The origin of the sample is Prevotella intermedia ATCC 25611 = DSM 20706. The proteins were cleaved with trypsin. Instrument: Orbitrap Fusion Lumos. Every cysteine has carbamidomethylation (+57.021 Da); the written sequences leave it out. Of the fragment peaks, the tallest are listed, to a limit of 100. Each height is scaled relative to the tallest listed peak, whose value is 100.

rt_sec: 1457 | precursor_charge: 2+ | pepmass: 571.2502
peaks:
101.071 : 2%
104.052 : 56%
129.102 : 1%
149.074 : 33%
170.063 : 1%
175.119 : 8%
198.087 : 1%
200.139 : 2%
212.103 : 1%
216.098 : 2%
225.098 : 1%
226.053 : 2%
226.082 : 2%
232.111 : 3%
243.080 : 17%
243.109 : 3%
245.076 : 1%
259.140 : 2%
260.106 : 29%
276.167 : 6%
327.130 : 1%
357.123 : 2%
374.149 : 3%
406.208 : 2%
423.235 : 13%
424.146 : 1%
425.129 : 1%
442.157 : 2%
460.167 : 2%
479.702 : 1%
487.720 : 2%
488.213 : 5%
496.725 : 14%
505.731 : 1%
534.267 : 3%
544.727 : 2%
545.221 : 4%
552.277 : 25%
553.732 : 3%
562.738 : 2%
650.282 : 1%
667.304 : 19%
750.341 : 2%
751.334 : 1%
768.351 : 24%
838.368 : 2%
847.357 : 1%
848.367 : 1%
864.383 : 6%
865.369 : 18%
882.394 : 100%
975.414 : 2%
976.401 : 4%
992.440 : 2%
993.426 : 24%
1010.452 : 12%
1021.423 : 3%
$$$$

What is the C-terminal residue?
R (arginine).

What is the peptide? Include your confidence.
MQNTDEFTR
Reliability: 99%

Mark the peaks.
175.119	y1
276.167	y2
423.235	y3
552.277	y4
667.304	y5
768.351	y6
882.394	y7
1010.452	y8
505.731	y8++
260.106	b2
374.149	b3
259.140	y2-NH3
406.208	y3-NH3
534.267	y4-H2O
650.282	y5-NH3
750.341	y6-H2O
864.383	y7-H2O
865.369	y7-NH3
992.440	y8-H2O
993.426	y8-NH3
496.725	y8-H2O++
243.080	b2-NH3
357.123	b3-NH3
232.111	a2
562.738	precursor-NH3++
198.087	int NT-H2O
216.098	int NT
243.109	int QN
245.076	int DE
460.167	int NTDE
101.071	imm(Q)
104.052	imm(M)

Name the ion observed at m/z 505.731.
m/z 505.731 corresponds to y8++, i.e. the last 8 residues (QNTDEFTR), charge 2+.